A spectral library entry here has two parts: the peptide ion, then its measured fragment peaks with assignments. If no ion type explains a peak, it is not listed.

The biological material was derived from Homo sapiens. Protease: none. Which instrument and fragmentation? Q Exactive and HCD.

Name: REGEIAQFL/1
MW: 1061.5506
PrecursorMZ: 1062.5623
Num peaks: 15
86.0969 12 L/I immonium
120.0809 7 F immonium
286.1503 11 b2
455.1913 3 b4-NH3
472.2149 16 b4
585.3022 5 b5
639.3099 3 b6-NH3
656.3378 5 b6
767.3624 4 b7-NH3
784.3962 7 b7
903.4689 5 a8
914.4390 3 b8-NH3
931.4643 10 b8
1044.5516 8 p-H2O
1045.5323 100 p-NH3
Probability: 99%

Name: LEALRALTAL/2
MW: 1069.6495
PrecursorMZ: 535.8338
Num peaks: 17
74.0607 5 T immonium
84.0451 4 E-H2O immonium
86.0970 100 L/I immonium
102.0555 7 E immonium
132.1020 37 y1
203.1397 9 y2
215.1389 26 a2
243.1343 23 b2
314.1721 4 b3
425.7610 4 b8-H2O++
757.4919 4 y7
767.4761 10 b7
828.5306 32 y8
850.5154 5 b8-H2O
868.5275 11 b8
939.5645 13 b9
957.5727 8 y9
Probability: 99%